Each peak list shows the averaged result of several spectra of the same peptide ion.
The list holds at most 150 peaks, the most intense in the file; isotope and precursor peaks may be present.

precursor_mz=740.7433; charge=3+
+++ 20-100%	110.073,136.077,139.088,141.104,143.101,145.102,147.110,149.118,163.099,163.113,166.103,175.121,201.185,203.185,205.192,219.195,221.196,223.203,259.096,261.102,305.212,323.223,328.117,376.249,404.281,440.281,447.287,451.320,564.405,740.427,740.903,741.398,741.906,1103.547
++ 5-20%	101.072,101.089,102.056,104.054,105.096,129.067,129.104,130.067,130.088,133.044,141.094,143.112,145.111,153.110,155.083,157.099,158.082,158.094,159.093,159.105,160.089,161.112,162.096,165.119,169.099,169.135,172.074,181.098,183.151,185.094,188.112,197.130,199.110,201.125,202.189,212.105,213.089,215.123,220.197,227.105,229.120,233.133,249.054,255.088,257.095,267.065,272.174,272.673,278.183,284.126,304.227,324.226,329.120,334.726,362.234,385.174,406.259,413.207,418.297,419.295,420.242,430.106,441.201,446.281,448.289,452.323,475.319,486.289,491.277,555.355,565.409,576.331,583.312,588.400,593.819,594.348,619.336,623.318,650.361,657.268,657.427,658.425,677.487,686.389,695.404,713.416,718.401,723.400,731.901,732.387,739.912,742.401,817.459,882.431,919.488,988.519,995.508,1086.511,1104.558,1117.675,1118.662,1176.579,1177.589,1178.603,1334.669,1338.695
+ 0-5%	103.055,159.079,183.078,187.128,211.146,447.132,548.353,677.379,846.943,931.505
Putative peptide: (itraq8)-AAPLC(cam)NGDPDDLILK(itraq8)
Confidence: 99%
Lower-ranked matches: n/a
Mods: an iTRAQ 8-plex tag on the N-terminus, carbamidomethylation on C5 and an iTRAQ 8-plex tag on K15; Elemental formula: C83[13C]14H162N24[15N]2O30S; Backbone bonds with an ion: 10 of 14; From protein: o-succinylbenzoate synthase (menC, P29208); Residues: 106-120
Assigned peaks: 451.32 (y(1) +K(itraq8)), 564.41 (y(2) +L), 677.49 (y(3) +I), 1117.68 (y(7)), 376.25 (b(1) +(itraq8)-A), 447.29 (b(2) +A), 657.43 (b(4) +PL), 817.46 (b(5) +C(cam)), 931.51 (b(6) +N), 988.52 (b(7) +G), 1103.55 (b(8) +D), 1086.51 (b(8)-NH3), 419.30 (a(2)), 133.04 (immonium C(cam)), 305.21 (intact tag), 448.29 (b(2) 13C), 452.32 (y(1) 13C), 565.41 (y(2) 13C), 658.43 (b(4) 13C), 1104.56 (b(8) 13C), 1118.66 (y(7) 13C)

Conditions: This sample is of Escherichia coli origin. Note that fragmentation was by HCD.